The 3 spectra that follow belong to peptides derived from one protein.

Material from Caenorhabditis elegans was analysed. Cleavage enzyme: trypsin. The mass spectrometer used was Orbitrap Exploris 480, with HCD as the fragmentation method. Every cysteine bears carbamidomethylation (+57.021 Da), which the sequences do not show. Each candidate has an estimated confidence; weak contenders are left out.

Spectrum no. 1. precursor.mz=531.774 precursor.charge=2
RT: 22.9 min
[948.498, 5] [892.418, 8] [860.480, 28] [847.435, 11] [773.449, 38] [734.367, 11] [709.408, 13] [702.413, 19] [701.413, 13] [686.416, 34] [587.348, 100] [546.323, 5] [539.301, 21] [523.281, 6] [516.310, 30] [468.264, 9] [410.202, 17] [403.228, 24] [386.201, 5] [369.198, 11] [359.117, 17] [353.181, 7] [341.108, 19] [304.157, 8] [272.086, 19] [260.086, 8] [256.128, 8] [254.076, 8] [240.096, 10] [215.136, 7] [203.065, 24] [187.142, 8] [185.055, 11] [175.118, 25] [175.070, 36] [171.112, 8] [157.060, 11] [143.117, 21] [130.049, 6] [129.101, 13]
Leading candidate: DSSSVAIVER
Confidence: very high
Fragment ions: 175.118 (y1), 304.157 (y2), 403.228 (y3), 516.310 (y4), 587.348 (y5), 686.416 (y6), 773.449 (y7), 860.480 (y8), 203.065 (b2), 386.201 (y3-NH3), 185.055 (b2-H2O), 272.086 (b3-H2O), 359.117 (b4-H2O), 175.070 (a2), 143.117 (int VA-CO), 171.112 (int VA)

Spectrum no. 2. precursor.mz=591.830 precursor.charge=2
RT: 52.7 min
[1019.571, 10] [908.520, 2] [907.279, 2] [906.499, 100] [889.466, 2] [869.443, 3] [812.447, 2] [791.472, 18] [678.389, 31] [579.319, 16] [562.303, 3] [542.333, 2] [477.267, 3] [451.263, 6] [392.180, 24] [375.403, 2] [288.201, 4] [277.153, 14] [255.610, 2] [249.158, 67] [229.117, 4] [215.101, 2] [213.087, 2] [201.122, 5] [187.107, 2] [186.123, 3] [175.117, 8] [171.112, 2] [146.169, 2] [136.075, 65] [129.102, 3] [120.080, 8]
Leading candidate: YIDIVQYIR
Confidence: very high
Fragment ions: 175.117 (y1), 288.201 (y2), 451.263 (y3), 579.319 (y4), 678.389 (y5), 791.472 (y6), 906.499 (y7), 277.153 (b2), 392.180 (b3), 889.466 (y7-NH3), 249.158 (a2), 201.122 (int ID-CO), 229.117 (int ID), 136.075 (immonium Y)

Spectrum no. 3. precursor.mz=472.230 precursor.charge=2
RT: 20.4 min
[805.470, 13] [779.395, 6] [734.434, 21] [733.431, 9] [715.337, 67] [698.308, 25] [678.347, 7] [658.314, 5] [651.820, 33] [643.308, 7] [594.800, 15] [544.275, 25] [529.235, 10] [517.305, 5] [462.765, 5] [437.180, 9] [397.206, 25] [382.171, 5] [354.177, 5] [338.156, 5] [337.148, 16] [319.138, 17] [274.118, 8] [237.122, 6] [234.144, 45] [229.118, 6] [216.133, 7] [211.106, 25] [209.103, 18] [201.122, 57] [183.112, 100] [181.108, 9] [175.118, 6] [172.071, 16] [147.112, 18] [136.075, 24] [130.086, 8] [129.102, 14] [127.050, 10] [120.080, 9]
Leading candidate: EVGNFYSK
Confidence: very high
Fragment ions: 147.112 (y1), 234.144 (y2), 397.206 (y3), 544.275 (y4), 658.314 (y5), 715.337 (y6), 229.118 (b2), 129.102 (y1-H2O), 130.086 (y1-NH3), 216.133 (y2-H2O), 698.308 (y6-NH3), 211.106 (b2-H2O), 382.171 (b4-H2O), 529.235 (b5-H2O), 201.122 (a2), 172.071 (int GN), 319.138 (int GNF), 120.080 (immonium F), 136.075 (immonium Y)

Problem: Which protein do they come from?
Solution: MUTator (mut-16, O62011).

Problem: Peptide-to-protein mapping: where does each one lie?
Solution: EVGNFYSK (643-650), YIDIVQYIR (1021-1029), DSSSVAIVER (1030-1039).

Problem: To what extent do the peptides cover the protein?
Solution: The covered part amounts to 27 of 1054 residues (3%).